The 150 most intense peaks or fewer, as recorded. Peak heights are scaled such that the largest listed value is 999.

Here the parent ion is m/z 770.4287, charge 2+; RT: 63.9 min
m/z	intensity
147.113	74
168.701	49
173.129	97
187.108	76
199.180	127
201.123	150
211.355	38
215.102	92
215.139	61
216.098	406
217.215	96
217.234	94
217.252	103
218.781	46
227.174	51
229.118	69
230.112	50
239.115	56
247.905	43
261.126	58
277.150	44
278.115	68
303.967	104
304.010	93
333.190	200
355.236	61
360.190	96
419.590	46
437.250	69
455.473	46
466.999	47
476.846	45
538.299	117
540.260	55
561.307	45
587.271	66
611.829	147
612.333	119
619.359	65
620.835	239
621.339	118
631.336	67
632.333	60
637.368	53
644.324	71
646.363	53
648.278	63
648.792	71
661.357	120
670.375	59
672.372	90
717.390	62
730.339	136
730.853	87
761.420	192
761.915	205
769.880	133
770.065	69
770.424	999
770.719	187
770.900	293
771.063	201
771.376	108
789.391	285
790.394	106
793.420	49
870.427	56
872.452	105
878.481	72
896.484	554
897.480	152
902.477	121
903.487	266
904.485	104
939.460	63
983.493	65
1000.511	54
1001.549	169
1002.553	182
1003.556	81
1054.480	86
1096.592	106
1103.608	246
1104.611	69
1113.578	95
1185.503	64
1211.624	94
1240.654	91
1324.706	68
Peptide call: SLVHTVSVAVVDGTR
Chance of being right: 99%
Mods: none
Monoisotopic mass: 1538.8417 Da
Precursor error: +0.8 ppm
Explained intensity: 30%
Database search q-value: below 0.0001
Species: Bos taurus
Precursor neutral mass: 1538.843 Da
Fragment ions:
a_2 173.129
b_2 201.123
y_3 333.190
b_4 437.250
b_5 538.299
y_12-H2O(2+) 611.829
y_12-H2O(2+) isotope 612.333
b_6-H2O 619.359
y_12(2+) 620.835
y_12(2+) isotope 621.339
b_6 637.368
y_6 646.363
y_13-H2O(2+) 661.357
y_13(2+) 670.375
y_7 717.390
prec-H2O(2+) 761.420
prec-NH3(2+) 761.915
y_9 903.487
y_9 isotope 904.485
y_10 1002.553
y_10 isotope 1003.556
y_11 1103.608
y_11 isotope 1104.611
y_12 1240.654

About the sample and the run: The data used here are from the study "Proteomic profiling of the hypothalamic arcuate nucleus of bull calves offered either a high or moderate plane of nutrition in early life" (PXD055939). Taxon: Bos taurus. Sample details: material: hypothalamic arcuate nucleus. The digesting enzyme was trypsin. MS2 spectra: HCD, acquired on Q Exactive HF.